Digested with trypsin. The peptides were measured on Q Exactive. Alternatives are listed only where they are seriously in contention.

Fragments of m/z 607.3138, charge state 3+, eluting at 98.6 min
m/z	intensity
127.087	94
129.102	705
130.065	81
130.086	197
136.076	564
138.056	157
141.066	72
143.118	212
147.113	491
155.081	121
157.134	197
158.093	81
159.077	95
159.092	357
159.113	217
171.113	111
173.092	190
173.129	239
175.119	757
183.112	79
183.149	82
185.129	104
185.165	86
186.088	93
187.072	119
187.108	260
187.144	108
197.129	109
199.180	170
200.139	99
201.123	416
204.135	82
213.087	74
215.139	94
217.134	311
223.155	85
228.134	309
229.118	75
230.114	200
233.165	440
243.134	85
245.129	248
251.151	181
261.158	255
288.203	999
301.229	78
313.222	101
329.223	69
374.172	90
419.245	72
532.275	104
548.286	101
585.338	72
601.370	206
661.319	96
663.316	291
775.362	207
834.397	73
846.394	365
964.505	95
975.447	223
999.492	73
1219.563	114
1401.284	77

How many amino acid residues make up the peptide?
Number of residues: 16.

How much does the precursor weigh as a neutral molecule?
1818.920 Da, found by subtracting 1.00728 from the m/z and multiplying the difference by 3.

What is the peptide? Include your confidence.
LFLGGLPFEANEEDIR (99%)

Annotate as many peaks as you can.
[(175.119, "y1"), (288.203, "y2"), (532.275, "y4"), (661.319, "y5"), (775.362, "y6"), (846.394, "y7"), (975.447, "y8"), (1219.563, "y10"), (261.158, "b2"), (601.370, "b6"), (158.093, "y1-NH3"), (233.165, "a2"), (228.134, "LGG internal"), (374.172, "PFE internal")]

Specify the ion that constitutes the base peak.
Peak m/z 288.203 -> y2: the last 2 residues (IR), charge 1+.

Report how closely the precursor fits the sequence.
The m/z calculates to 607.3123, so the error is +2.4 ppm.

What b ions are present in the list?
b2 and b6.